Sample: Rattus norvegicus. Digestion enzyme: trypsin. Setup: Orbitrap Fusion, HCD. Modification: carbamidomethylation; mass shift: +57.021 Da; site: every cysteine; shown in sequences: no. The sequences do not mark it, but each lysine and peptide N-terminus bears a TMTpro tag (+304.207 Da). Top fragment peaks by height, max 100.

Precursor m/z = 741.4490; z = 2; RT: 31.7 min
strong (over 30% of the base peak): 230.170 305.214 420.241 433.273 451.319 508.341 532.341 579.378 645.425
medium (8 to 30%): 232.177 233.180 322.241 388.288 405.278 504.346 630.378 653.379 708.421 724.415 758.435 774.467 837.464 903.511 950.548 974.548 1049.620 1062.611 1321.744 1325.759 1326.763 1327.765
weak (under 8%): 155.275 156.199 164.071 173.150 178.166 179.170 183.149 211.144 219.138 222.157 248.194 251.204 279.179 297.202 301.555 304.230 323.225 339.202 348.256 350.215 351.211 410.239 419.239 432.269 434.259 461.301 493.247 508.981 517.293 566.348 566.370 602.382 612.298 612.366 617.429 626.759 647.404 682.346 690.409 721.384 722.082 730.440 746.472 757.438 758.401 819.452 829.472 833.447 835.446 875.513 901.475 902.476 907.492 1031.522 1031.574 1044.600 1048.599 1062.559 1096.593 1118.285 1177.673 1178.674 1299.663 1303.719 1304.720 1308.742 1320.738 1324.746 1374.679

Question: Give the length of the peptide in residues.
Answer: 8 residues.

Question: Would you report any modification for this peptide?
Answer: No, none.

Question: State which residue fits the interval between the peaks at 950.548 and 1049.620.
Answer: Difference 99.072, in line with valine (V) (residue mass 99.068).

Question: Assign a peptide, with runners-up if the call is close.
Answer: QVIEEAGK (0.90)

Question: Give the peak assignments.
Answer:
y1 451.319
y2 508.341
y3 579.378
y4 708.421
y5 837.464
y5++ 419.239
y6 950.548
y7 1049.620
b1 433.273
b2 532.341
b3 645.425
b4 774.467
b5 903.511
b6 974.548
b7 1031.574
y4-H2O 690.409
y5-H2O 819.452
b4-NH3 757.438
a1 405.278
a2 504.346
a3 617.429
a4 746.472
a5 875.513
tag ion 305.214
Further peaks fit a co-eluting peptide: DPLQASDK [z=2] - b2 517.293, y2 566.348, b3 630.378, y3 653.379, y4 724.415, b4 758.435, b5 829.472, y7 1062.611